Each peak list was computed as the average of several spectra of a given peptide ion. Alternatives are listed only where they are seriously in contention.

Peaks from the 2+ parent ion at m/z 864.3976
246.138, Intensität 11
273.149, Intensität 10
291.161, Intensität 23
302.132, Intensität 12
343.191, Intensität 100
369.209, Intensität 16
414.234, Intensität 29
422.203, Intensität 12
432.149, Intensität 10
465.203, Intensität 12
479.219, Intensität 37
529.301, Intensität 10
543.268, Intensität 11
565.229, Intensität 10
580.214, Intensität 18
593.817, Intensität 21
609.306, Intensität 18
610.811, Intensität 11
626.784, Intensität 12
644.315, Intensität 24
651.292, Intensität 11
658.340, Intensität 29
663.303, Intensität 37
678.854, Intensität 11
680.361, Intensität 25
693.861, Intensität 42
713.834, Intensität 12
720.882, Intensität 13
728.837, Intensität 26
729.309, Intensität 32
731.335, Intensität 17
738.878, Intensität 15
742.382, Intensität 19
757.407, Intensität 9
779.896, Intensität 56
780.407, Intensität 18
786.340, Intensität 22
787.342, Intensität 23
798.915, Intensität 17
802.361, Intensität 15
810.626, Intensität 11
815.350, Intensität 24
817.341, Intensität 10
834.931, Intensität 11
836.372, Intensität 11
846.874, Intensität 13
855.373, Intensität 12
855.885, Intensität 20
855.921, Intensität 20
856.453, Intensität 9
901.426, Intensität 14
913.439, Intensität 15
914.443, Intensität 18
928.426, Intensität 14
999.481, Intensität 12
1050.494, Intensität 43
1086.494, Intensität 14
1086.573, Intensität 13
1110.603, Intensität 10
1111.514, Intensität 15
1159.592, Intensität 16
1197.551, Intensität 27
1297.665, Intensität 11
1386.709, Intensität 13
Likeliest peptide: GVDC(cam)VFHLASYGMSGK
Estimated confidence: 0.99
Modified residues: carbamidomethylation on C4 | Molecular formula: C75H114N20O23S2 | Calculated monoisotopic mass: 1726.7807 Da | Cleavages seen: 12 of 15 | Stretches of unproven order: G1-V2, S14-K16
Peak assignments:
- 273.149: y3-H2O
- 291.161: y3
- 422.203: y4
- 432.149: b4
- 479.219: y5
- 728.837: y13^2+
- 729.309: y7
- 786.340: y14^2+
- 787.342: a7
- 815.350: b7
- 855.373: parent-H2O^2+
- 855.885: parent-NH3^2+
- 913.439: y9
- 928.426: b8
- 999.481: b9
- 1050.494: y10
- 1086.494: b10
- 1197.551: y11

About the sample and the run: Sample origin: Zea mays. Fragmentation mode: CID.